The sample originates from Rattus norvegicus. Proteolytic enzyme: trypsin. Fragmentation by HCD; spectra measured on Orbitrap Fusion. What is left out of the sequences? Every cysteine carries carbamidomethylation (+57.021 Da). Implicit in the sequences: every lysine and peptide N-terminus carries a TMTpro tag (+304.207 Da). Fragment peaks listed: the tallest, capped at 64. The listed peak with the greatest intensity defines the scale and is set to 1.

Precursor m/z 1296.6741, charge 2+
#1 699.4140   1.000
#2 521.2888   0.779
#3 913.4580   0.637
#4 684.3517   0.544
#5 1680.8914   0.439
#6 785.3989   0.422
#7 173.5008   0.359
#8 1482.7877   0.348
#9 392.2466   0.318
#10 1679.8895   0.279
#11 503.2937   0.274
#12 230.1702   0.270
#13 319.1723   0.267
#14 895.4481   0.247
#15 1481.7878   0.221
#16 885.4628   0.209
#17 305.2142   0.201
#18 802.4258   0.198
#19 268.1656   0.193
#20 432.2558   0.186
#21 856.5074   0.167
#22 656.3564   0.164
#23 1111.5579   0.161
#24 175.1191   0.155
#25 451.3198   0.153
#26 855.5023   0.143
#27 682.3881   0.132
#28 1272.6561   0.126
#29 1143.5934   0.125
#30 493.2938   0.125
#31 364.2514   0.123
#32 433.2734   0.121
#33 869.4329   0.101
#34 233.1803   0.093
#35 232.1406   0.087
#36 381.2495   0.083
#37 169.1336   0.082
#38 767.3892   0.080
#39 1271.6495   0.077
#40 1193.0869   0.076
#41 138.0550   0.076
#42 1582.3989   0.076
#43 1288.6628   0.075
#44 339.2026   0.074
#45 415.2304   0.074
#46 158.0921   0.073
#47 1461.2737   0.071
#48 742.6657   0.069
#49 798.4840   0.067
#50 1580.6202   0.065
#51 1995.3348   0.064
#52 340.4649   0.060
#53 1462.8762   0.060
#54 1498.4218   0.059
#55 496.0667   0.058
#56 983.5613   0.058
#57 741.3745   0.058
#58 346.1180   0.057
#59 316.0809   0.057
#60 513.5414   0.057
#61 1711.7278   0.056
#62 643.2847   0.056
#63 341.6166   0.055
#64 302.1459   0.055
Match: SEYTQPTPIQCQGVPVALSGR - high, 99%
Modifications: only the fixed ones | Share of listed intensity explained: 75% | Bonds covered: 17 of 20 | From protein: ATP-dependent RNA helicase DDX42 (Ddx42, A0A8I5ZLP6) | Location: 325-345 | Organism: Rattus norvegicus | Measured neutral mass: 2591.334 Da
Peak annotations:
#1 699.4140   1.000 <y7+>
#2 521.2888   0.779 <b2+>
#3 913.4580   0.637 <b5+>
#4 684.3517   0.544 <b3+>
#5 1680.8914   0.439 <y16+ isotope>
#6 785.3989   0.422 <b4+>
#7 173.5008   0.359 <none>
#8 1482.7877   0.348 <y14+ isotope>
#9 392.2466   0.318 <b1+>
#10 1679.8895   0.279 <y16+>
#11 503.2937   0.274 <y5+>
#12 230.1702   0.270 <none>
#13 319.1723   0.267 <y3+>
#14 895.4481   0.247 <b5-H2O+>
#15 1481.7878   0.221 <y14+>
#16 885.4628   0.209 <a5+>
#17 305.2142   0.201 <tag ion>
#18 802.4258   0.198 <none>
#19 268.1656   0.193 <internal-PVA>
#20 432.2558   0.186 <y4+>
#21 856.5074   0.167 <none>
#22 656.3564   0.164 <a3+>
#23 1111.5579   0.161 <b7+>
#24 175.1191   0.155 <y1+>
#25 451.3198   0.153 <none>
#26 855.5023   0.143 <y9+>
#27 682.3881   0.132 <y7-NH3+>
#28 1272.6561   0.126 <none>
#29 1143.5934   0.125 <y11+>
#30 493.2938   0.125 <a2+>
#31 364.2514   0.123 <a1+>
#32 433.2734   0.121 <none>
#33 869.4329   0.101 <none>
#34 233.1803   0.093 <none>
#35 232.1406   0.087 <y2+>
#36 381.2495   0.083 <internal-PVAL>
#37 169.1336   0.082 <none>
#38 767.3892   0.080 <b4-H2O+>
#39 1271.6495   0.077 <y12+>
#40 1193.0869   0.076 <none>
#41 138.0550   0.076 <none>
#42 1582.3989   0.076 <none>
#43 1288.6628   0.075 <none>
#44 339.2026   0.074 <internal-PIQ>
#45 415.2304   0.074 <y4-NH3+>
#46 158.0921   0.073 <y1-NH3+>
#47 1461.2737   0.071 <none>
#48 742.6657   0.069 <none>
#49 798.4840   0.067 <y8+>
#50 1580.6202   0.065 <none>
#51 1995.3348   0.064 <none>
#52 340.4649   0.060 <none>
#53 1462.8762   0.060 <none>
#54 1498.4218   0.059 <none>
#55 496.0667   0.058 <none>
#56 983.5613   0.058 <y10+>
#57 741.3745   0.058 <none>
#58 346.1180   0.057 <internal-CQG>
#59 316.0809   0.057 <none>
#60 513.5414   0.057 <none>
#61 1711.7278   0.056 <none>
#62 643.2847   0.056 <none>
#63 341.6166   0.055 <none>
#64 302.1459   0.055 <y3-NH3+>